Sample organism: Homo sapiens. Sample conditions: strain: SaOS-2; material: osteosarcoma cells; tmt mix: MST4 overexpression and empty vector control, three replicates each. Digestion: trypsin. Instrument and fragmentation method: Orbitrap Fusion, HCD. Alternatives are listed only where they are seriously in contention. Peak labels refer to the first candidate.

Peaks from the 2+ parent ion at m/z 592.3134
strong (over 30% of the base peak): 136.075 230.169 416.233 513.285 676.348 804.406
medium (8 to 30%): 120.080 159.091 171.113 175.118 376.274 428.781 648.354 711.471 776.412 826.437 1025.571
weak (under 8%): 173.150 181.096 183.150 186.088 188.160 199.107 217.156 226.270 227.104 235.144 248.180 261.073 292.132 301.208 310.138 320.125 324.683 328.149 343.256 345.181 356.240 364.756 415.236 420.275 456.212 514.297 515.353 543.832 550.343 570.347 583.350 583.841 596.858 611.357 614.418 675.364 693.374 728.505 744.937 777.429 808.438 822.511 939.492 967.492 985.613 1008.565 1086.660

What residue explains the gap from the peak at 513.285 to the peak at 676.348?
The difference is 163.063, which corresponds to tyrosine (Y), residue mass 163.063.

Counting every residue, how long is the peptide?
Peptide length = 8 residues.

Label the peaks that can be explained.
136.075 imm(Y)
416.233 b2
230.169 cleaved tag
513.285 b3
804.406 b5
676.348 b4
776.412 a5
648.354 a4
301.208 b1
217.156 y2

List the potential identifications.
[TMT6plex]-ADPYQYVV [95%]

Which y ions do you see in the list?
y2.